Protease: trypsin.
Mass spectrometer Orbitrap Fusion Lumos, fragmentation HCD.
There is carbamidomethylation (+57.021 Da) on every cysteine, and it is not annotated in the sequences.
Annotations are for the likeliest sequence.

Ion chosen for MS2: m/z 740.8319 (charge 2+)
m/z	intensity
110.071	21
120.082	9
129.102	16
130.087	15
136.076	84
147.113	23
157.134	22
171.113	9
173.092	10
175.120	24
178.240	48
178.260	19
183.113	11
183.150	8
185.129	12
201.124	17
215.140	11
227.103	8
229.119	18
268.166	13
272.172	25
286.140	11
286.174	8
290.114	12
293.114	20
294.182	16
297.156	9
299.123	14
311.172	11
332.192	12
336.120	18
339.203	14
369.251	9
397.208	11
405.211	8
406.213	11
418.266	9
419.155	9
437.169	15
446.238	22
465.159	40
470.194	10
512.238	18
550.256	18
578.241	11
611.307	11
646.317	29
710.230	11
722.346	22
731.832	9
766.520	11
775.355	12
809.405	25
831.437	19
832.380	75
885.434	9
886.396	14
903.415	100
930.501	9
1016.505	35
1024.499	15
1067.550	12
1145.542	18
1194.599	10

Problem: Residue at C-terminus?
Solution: K, that is, lysine.

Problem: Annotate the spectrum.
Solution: 903.415 [y9], 136.076 [immonium Y], 832.380 [y8], 465.159 [b4], 1016.505 [y10], 646.317 [y6], 147.113 [y1], 446.238 [y4], 157.134 [int(IA-CO)], 293.114 [int(YE)], 1145.542 [y11], 336.120 [b3], 129.102 [y1-H2O], 437.169 [a4], 130.087 [y1-NH3], 886.396 [y9-NH3], 332.192 [y3], 185.129 [int(IA)], 775.355 [y7], 578.241 [b5], 731.832 [parent-H2O^2]

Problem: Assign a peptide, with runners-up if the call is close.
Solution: N[+0.9840]GYEIAGEAENGQK - 0.98